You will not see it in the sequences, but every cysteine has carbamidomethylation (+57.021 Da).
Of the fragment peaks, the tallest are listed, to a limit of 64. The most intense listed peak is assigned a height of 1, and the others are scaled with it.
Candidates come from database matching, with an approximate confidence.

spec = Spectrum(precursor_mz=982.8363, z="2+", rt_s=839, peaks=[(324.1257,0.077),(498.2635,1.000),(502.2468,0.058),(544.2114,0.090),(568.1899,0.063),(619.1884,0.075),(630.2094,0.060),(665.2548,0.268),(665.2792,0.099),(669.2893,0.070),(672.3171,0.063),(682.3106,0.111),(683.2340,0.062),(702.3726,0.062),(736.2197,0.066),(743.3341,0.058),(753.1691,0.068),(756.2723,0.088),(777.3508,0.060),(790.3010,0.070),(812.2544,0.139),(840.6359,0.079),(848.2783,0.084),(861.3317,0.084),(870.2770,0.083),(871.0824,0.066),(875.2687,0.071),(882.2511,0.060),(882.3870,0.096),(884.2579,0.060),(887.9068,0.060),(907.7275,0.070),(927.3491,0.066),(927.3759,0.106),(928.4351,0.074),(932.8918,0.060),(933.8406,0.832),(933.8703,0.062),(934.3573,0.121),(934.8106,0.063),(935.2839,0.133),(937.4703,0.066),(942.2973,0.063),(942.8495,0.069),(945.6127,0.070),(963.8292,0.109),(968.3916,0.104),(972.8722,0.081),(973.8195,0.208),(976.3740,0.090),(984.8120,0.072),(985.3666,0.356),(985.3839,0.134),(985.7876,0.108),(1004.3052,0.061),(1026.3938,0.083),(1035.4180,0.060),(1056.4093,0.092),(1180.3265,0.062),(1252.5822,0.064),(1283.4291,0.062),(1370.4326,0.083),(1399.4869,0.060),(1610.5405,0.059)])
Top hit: HADEDDEEEDDS(+79.97)PPER (90%)
Modifications: phosphorylation on S12
Chemical formula: C73H106N21O41P
Matched intensity: 38%
Backbone bonds with an ion: 5 of 15
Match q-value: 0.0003
From protein: Inositol hexakisphosphate and diphosphoinositol-pentakisphosphate kinase 2 (PPIP5K2, O43314)
Neutral mass: 1963.658 Da
Specificity: one end was not made by the enzyme
Order not shown by the fragments: H1-D3, E4-D5, D6-E7, E8-D11, P13-R16
What each peak is: 498.26 [y(4)]; 933.84 [p-H3PO4^2]; 665.25 [y(5)]; 973.82 [p-H2O^2]; 812.25 [b(7)]; 682.31 [y(6)-H3PO4]; 870.28 [y(14)-NH3^2]; 324.13 [b(3)]; 568.19 [b(5)]

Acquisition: Source organism: Homo sapiens. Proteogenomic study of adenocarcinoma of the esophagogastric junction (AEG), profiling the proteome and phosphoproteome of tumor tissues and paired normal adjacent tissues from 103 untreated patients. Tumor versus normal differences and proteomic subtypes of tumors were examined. Cleavage enzyme: trypsin. The instrument used was autoflex.